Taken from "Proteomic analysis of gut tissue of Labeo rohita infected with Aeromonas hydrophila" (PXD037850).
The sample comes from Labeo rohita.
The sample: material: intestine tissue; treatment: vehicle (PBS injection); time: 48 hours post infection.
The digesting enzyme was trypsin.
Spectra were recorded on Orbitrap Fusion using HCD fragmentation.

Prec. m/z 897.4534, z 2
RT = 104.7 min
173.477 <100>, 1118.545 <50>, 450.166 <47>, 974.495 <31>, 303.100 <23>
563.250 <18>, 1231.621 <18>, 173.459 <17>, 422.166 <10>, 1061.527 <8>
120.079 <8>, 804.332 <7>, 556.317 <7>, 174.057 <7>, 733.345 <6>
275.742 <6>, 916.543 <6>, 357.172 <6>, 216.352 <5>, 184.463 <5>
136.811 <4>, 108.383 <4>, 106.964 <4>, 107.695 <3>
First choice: [Acetyl]-MEFLIGSPFSSPVGQR (0.90)
Modifications: acetylation on the N-terminus
Molecular formula: C81H124N20O24S
Calculated monoisotopic mass: 1792.8818 Da
Error: +5.8 ppm
Bonds covered: 8 of 15
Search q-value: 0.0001
Source protein: Target of Myb 1-like isoform X1 (ROHU_036109, A0A498NL76)
Residues: 1-16
Order taken from the database: P8-S11, P12-R16
Explained peaks:
imm(F)	120.079
b1	174.057
b2	303.100
a3	422.166
b3	450.166
y5	556.317
b4	563.250
b6	733.345
y9	974.495
y10	1061.527
y11	1118.545
y12	1231.621